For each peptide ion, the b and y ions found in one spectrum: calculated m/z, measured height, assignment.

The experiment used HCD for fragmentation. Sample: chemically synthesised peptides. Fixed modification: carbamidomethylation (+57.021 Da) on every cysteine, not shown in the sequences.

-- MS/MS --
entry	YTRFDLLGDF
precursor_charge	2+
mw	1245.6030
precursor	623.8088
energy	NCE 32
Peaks
1083.547=2%[y9+] 1081.531=63%[b9+] 982.499=4%[y8+] 966.504=38%[b8+] 909.483=61%[b7+] 796.399=88%[b6+]
683.315=61%[b5+] 568.288=2%[b4+] 541.269=2%[b9++] 451.219=3%[y4+] 421.219=7%[b3+] 398.703=2%[b6++]
342.161=2%[b5++] 338.135=6%[y3+] 281.113=32%[y2+] 265.118=2%[b2+] 166.086=100%[y1+]

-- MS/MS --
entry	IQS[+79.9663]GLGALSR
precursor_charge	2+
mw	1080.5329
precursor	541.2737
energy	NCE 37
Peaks
840.398=13%[y8+] 673.399=47%[y7+] 616.378=13%[y6+] 503.294=100%[y5+] 446.272=19%[y4+] 375.235=21%[y3+]
308.692=2%[y6++] 262.151=18%[y2+] 242.150=18%[b2+] 175.119=17%[y1+]

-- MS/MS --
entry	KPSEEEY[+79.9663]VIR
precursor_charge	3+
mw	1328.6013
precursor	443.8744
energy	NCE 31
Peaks
1042.413=2%[b8+] 943.344=10%[b7+] 759.344=14%[y5+] 700.315=22%[b6+] 630.301=80%[y4+] 571.272=35%[b5+]
442.230=19%[b4+] 387.271=66%[y3+] 380.175=2%[y5++] 313.187=7%[b3+] 288.203=100%[y2+] 226.155=39%[b2+]
194.139=4%[y3++] 175.119=67%[y1+] 157.097=2%[b3++] 144.605=2%[y2++]

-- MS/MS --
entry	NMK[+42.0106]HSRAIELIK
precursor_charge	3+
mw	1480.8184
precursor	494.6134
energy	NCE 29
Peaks
1222.636=6%[b10+] 1109.552=5%[b9+] 686.445=2%[y6+] 684.395=24%[y11++] 668.364=1%[b11++] 618.875=100%[y10++]
611.822=39%[b10++] 555.280=69%[b9++] 533.822=47%[y9++] 502.324=2%[y4+] 490.758=9%[b8++] 465.293=18%[y8++]
434.216=5%[b7++] 421.777=2%[y7++] 416.196=9%[b3+] 398.698=1%[b6++] 373.281=5%[y3+] 260.197=9%[y2+]
246.091=5%[b2+] 147.113=42%[y1+]

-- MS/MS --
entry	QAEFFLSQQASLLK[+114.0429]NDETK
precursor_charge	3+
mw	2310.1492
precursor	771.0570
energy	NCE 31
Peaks
1575.797=7%[y13+] 1488.765=3%[y12+] 1360.707=20%[y11+] 1232.648=56%[y10+] 1161.611=84%[y9+] 1092.053=3%[y18++]
1079.516=3%[b9+] 1074.579=37%[y8+] 1056.534=6%[y17++] 992.013=9%[y16++] 961.495=88%[y7+] 951.457=8%[b8+]
918.479=24%[y15++] 910.471=6%[b15++] 848.411=96%[y6+] 844.944=29%[y14++] 823.398=7%[b7+] 788.402=50%[y13++]
744.886=8%[y12++] 736.366=40%[b6+] 680.857=8%[y11++] 623.282=13%[b5+] 616.828=8%[y10++] 606.273=100%[y5+]
581.309=11%[y9++] 537.793=11%[y8++] 492.230=19%[y4+] 481.251=16%[y7++] 476.214=9%[b4+] 424.709=8%[y6++]
377.203=10%[y3+] 329.146=34%[b3+] 248.160=30%[y2+] 200.103=44%[b2+] 147.113=16%[y1+]

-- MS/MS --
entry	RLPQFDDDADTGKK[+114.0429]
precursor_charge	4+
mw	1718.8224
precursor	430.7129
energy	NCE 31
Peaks
1078.465=4%[y9+] 963.438=7%[y8+] 848.411=9%[y7+] 757.399=2%[b6+] 733.384=14%[y6+] 662.347=32%[y5+]
642.372=6%[b5+] 547.320=33%[y4+] 495.304=89%[b4+] 446.272=25%[y3+] 424.709=2%[y7++] 389.251=22%[y2+]
367.245=7%[b3+] 331.677=1%[y5++] 274.164=1%[y4++] 270.192=100%[b2+] 261.156=18%[y1+] 248.156=6%[b4++]
184.126=6%[b3++] 183.111=1%[y4+++]

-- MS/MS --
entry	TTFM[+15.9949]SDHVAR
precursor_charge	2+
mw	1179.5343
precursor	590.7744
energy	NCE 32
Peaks
1006.430=2%[b9+] 978.446=47%[y8+] 836.324=3%[b7+] 831.378=49%[y7+] 684.342=91%[y6+] 597.310=20%[y5+]
540.251=28%[y9++] 497.206=2%[b4+] 489.727=100%[y8++] 482.283=47%[y4+] 416.193=24%[y7++] 350.171=8%[b3+]
345.224=16%[y3+] 342.675=5%[y6++] 246.156=18%[y2+] 203.103=32%[b2+] 175.119=10%[y1+]

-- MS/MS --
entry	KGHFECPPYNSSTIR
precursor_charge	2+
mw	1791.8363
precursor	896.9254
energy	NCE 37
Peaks
1470.668=17%[y12+] 1323.600=24%[y11+] 1194.557=34%[y10+] 1116.493=8%[b9+] 1034.526=100%[y9+] 937.474=20%[y8+]
804.367=4%[y13++] 759.324=17%[b6+] 677.358=4%[y6+] 599.294=9%[b5+] 563.315=3%[y5+] 517.767=3%[y9++]
476.283=3%[y4+] 470.251=9%[b4+] 323.183=20%[b3+] 186.124=3%[b2+] 175.119=17%[y1+]

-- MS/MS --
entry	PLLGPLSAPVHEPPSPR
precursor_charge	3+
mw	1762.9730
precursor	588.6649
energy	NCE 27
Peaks
1211.678=2%[b12+] 1173.601=5%[y11+] 1086.569=5%[y10+] 1015.532=27%[y9+] 945.577=6%[b10+] 833.967=18%[y16++]
819.411=8%[y7+] 777.425=100%[y15++] 749.456=5%[b8+] 720.883=87%[y14++] 692.373=47%[y13++] 682.352=10%[y6+]
678.419=1%[b7+] 643.846=3%[y12++] 606.343=20%[b12++] 591.386=2%[b6+] 587.304=13%[y11++] 553.309=55%[y5+]
543.788=8%[y10++] 541.821=11%[b11++] 508.270=11%[y9++] 456.257=4%[y4+] 410.209=9%[y7++] 381.250=10%[b4+]
324.228=13%[b3+] 277.158=7%[y5++] 272.172=1%[y2+] 211.144=53%[b2+]

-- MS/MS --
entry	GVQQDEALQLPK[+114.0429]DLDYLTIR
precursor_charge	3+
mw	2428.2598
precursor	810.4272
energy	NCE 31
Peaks
1588.869=2%[y12+] 1460.811=5%[y11+] 1347.727=23%[y10+] 1250.674=2%[y9+] 1128.081=1%[b19++] 1082.548=1%[b10+]
1073.063=2%[y17++] 1009.034=2%[y16++] 1008.536=8%[y8+] 969.464=1%[b9+] 951.520=1%[y15++] 893.509=5%[y7+]
886.999=1%[y14++] 851.480=2%[y13++] 841.405=2%[b8+] 794.938=2%[y12++] 780.425=7%[y6+] 730.909=17%[y11++]
728.321=2%[b7+] 674.367=100%[y10++] 665.398=11%[y5+] 625.841=3%[y9++] 528.241=1%[b5+] 502.335=4%[y4+]
413.214=2%[b4+] 389.251=5%[y3+] 288.203=2%[y2+] 285.156=10%[b3+] 175.119=4%[y1+] 157.097=10%[b2+]

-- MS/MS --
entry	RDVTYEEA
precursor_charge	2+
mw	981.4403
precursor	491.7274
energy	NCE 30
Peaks
893.400=21%[b7+] 764.357=100%[b6+] 635.315=61%[b5+] 472.251=32%[b4+] 382.682=1%[b6++] 371.204=6%[b3+]
272.135=3%[b2+] 219.098=9%[y2+]

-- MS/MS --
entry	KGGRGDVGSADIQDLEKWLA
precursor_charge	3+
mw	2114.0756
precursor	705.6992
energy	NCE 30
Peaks
1115.609=3%[y9+] 1113.565=7%[b12+] 1013.521=4%[b19++] 1002.525=9%[y8+] 1000.481=32%[b11+] 993.998=4%[y19++]
956.979=27%[b18++] 885.454=8%[b10+] 874.467=11%[y7+] 863.940=41%[b17++] 814.417=3%[b9+] 799.892=39%[b16++]
759.440=6%[y6+] 735.371=17%[b15++] 727.385=6%[b8+] 678.829=39%[b14++] 646.356=7%[y5+] 621.315=19%[b13++]
571.295=8%[b6+] 558.308=3%[y9++] 557.286=41%[b12++] 517.313=10%[y4+] 500.744=100%[b11++] 443.230=14%[b10++]
407.712=8%[b9++] 389.218=3%[y3+] 364.196=2%[b8++] 335.685=2%[b7++] 286.151=4%[b6++] 203.139=17%[y2+]